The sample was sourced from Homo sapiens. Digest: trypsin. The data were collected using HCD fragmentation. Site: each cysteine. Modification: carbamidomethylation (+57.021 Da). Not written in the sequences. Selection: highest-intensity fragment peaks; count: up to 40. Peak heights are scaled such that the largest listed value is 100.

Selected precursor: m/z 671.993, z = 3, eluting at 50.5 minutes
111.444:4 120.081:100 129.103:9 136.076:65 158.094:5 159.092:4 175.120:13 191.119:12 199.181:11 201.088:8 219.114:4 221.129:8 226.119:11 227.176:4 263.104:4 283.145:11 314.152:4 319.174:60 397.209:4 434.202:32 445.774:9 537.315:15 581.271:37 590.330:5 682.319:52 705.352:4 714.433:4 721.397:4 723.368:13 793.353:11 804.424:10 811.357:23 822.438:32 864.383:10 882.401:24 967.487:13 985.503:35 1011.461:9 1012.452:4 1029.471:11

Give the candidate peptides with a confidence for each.
TPQPIGEVYFAETFDSGR
Estimated confidence: confident, 99%

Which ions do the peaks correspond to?
120.081,Imm-F
136.076,Imm-Y
319.174,y3
682.319,y6
581.271,y5
985.503,b9
434.202,y4
822.438,b8
882.401,y8
811.357,y7
967.487,b9-H2O
723.368,b7
175.120,y1
191.119,internal FA-CO
793.353,y7-H2O
226.119,internal PQ
1029.471,y9
864.383,y8-H2O
804.424,b8-H2O
1011.461,y9-H2O
201.088,internal AE
158.094,y1-NH3
1012.452,y9-NH3
263.104,internal FD
705.352,b7-H2O
397.209,internal PIGE
219.114,internal FA

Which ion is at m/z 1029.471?
Peak at m/z 1029.471, assigned y9: the last 9 residues (FAETFDSGR), charge 1+.